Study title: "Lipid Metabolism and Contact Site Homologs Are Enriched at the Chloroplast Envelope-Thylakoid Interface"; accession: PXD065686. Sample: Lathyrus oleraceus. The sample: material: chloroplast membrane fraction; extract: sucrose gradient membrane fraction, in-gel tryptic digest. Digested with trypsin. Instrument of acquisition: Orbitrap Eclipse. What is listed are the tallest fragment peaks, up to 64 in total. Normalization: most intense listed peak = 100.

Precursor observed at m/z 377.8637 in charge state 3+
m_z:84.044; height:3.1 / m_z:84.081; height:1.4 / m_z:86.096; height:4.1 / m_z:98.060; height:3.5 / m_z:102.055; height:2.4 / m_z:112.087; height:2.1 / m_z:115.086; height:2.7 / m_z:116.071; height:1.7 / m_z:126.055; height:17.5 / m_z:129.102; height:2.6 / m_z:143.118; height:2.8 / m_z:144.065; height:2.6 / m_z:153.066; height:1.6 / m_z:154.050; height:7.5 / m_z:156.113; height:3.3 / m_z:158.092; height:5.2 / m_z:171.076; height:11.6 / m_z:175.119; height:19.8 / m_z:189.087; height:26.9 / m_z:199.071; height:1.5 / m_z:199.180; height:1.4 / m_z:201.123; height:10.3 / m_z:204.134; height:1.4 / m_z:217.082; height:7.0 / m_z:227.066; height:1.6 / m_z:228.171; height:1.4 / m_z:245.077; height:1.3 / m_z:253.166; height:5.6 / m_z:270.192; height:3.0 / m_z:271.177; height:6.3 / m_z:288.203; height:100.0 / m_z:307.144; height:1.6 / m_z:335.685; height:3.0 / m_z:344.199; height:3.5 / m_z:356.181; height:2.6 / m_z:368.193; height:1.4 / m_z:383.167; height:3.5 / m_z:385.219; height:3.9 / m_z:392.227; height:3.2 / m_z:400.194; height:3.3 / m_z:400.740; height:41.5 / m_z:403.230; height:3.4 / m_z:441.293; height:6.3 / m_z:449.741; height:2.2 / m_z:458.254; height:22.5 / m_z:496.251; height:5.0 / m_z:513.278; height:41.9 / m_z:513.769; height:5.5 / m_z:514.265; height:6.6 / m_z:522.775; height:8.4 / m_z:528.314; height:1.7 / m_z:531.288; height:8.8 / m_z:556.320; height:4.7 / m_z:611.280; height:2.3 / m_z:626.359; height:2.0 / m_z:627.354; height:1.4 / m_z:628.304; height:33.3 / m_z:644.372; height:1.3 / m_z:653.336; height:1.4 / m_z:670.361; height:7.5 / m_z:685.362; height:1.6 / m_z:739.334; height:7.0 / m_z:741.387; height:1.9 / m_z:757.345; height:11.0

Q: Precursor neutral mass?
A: 1130.569 Da, found by subtracting 1.00728 from the m/z and multiplying the difference by 3.

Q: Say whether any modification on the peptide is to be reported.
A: None.

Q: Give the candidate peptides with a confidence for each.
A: SEDLRQDLR (0.99)

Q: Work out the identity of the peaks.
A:
mz,ion
84.044,E-H2O immonium
86.096,L/I immonium
102.055,E immonium
112.087,R-NH3 immonium
158.092,y1-NH3
175.119,y1
189.087,a2
199.071,b2-H2O
217.082,b2
227.066,int ED-H2O
245.077,int ED
270.192,y2-H2O
271.177,y2-NH3
288.203,y2
335.685,y5-NH3++
344.199,y5++
385.219,y3-H2O
392.227,y6-NH3++
400.194,int RQD
400.740,y6++
403.230,y3
449.741,y7-NH3++
458.254,y7++
513.278,y4-H2O
513.769,y8-H2O++
514.265,y4-NH3
522.775,y8++
531.288,y4
670.361,y5-NH3

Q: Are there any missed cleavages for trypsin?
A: missed=1; after R5.